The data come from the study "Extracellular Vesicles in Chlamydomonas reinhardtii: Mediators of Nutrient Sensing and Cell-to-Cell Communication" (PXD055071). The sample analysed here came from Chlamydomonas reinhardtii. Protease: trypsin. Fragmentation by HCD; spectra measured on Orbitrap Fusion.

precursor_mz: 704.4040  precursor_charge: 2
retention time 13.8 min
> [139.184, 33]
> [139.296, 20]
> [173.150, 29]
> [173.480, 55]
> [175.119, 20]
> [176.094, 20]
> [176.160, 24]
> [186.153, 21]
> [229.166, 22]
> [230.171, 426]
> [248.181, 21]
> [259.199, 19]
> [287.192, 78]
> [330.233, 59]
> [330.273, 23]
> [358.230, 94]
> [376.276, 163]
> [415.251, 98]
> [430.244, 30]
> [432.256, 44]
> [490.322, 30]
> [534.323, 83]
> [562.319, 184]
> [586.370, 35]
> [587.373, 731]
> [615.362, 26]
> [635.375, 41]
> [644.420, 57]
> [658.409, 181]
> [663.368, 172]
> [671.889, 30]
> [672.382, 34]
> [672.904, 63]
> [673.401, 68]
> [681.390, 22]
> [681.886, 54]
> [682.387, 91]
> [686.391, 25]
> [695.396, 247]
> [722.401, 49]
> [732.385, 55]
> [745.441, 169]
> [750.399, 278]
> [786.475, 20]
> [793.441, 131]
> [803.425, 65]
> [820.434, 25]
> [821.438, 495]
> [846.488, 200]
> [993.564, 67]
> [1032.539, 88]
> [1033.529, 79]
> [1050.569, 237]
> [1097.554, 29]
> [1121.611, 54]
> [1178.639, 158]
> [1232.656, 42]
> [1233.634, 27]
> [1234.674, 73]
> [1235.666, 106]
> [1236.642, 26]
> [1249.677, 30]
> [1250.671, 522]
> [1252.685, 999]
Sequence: (+229.16)-GAGFTSAPNK(+229.16)
Est. probability: 0.99
Modified residues: a TMT 6/10/11-plex tag on the N-terminus and a TMT 6/10/11-plex tag on K10 | Precursor error: +0.8 ppm | Intensity explained: 57% | Cleavages seen: 9 of 9 | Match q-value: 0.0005
Matched peaks:
m/z 230.171: whole tag
m/z 259.199: a1
m/z 287.192: b1
m/z 330.233: a2
m/z 358.230: b2
m/z 376.276: y1
m/z 415.251: b3
m/z 490.322: y2
m/z 534.323: a4
m/z 562.319: b4
m/z 587.373: y3
m/z 635.375: a5
m/z 658.409: y4
m/z 663.368: b5
m/z 695.396: prec-H2O++
m/z 722.401: a6
m/z 732.385: b6-H2O
m/z 745.441: y5
m/z 750.399: b6
m/z 793.441: a7
m/z 803.425: b7-H2O
m/z 821.438: b7
m/z 846.488: y6
m/z 993.564: y7
m/z 1032.539: b9
m/z 1121.611: y9